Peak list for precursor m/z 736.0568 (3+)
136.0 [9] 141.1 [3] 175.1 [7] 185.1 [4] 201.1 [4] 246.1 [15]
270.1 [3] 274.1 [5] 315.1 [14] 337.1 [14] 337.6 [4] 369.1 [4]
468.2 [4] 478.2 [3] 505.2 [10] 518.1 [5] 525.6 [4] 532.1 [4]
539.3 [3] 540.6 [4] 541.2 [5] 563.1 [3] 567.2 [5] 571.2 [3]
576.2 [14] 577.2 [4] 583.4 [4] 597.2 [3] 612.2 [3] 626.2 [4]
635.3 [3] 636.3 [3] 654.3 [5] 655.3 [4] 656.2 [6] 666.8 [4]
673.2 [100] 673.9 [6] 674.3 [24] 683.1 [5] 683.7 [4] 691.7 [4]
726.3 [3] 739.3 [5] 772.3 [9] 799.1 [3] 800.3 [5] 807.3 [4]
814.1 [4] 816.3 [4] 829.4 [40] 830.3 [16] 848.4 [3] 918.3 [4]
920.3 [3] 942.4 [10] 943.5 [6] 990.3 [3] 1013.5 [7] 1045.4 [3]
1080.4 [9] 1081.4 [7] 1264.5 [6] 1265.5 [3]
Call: C(+57.02)LN(+0.98)GLKETYIALGVPATSAAR
Assignment confidence: probable
Monoisotopic mass: 2205.1464 Da
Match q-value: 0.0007
Observed mass: 2205.149 Da
Order taken from the database: C1-L2, N3-E7, T8-Y9, T17-A19
Peak labels:
imm. Y 136.0
y1 175.1
y2 246.1
b2 274.1
y7^2+ 337.1
y5 505.2
b9^2+ 540.6
y6 576.2
y6 iso1 577.2
b10^2+ 597.2
y7-NH3 656.2
y7 673.2
y8 772.3
b7 816.3
y9 829.4
y9 iso1 830.3
y10 942.4
y10 iso1 943.5
y11 1013.5
b9 1080.4
b9 iso1 1081.4
b11 1264.5
b11 iso1 1265.5

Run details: The sample material stems from Trichodesmium erythraeum IMS101. Trichodesmium erythraeum IMS101 was grown under replete, iron-limited, phosphorus-limited and Fe/P co-limited conditions. Cell lines had been selected under 380 or 750 ppm CO2 for about 7 years. The study compares label-free proteomes across nutrient and CO2 treatments with three biological replicates each. Conditions of this sample: strain: IMS101. The peptides come from proteins digested with trypsin. Tandem mass spectra were obtained on Orbitrap Fusion. Fragment m/z values are accurate only to about 0.5.